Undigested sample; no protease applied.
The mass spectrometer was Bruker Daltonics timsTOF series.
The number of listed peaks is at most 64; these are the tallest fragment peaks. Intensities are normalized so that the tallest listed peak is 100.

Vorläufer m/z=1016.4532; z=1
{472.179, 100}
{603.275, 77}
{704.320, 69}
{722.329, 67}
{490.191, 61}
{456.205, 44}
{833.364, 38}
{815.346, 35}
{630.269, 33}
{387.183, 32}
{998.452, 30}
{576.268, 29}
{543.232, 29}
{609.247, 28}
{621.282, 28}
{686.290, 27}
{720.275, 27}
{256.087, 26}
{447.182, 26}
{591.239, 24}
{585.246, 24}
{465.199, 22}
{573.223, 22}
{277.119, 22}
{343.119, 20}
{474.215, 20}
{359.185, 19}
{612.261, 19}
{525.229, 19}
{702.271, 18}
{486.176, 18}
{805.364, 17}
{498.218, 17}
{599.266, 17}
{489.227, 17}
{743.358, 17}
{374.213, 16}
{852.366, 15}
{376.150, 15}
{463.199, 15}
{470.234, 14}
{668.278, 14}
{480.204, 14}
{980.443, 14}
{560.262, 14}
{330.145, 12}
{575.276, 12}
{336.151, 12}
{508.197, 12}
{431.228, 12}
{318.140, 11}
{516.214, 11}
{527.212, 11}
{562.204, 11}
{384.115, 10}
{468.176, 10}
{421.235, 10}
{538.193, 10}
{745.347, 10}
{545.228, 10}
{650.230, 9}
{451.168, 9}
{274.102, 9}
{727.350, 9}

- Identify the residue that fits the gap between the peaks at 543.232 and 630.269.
  Taking the difference yields 87.037, in agreement with serine (S), residue mass 87.032.

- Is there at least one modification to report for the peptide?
  No, nothing to report.

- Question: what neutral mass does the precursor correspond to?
  1015.446 Da; that is (m/z − 1.00728) times 1.

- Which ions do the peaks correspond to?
  543.232 y_4+, 630.269 y_5+, 743.358 y_6+, 274.102 b_3+, 387.183 b_4+, 474.215 b_5+, 621.282 b_6+, 722.329 b_7+, 277.119 y_2-H2O+, 525.229 y_4-H2O+, 612.261 y_5-H2O+, 456.205 b_5-H2O+, 603.275 b_6-H2O+, 704.320 b_7-H2O+, 833.364 b_8-H2O+, 359.185 a_4+, 998.452 precursor-H2O+, 318.140 internal SFT-H2O, 336.151 internal SFT, 465.199 internal SFTE

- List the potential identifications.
  DSAISFTEF [confident]

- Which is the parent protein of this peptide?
  Calcineurin B homologous protein 1 (CHP1, Q99653), residues 168 to 176.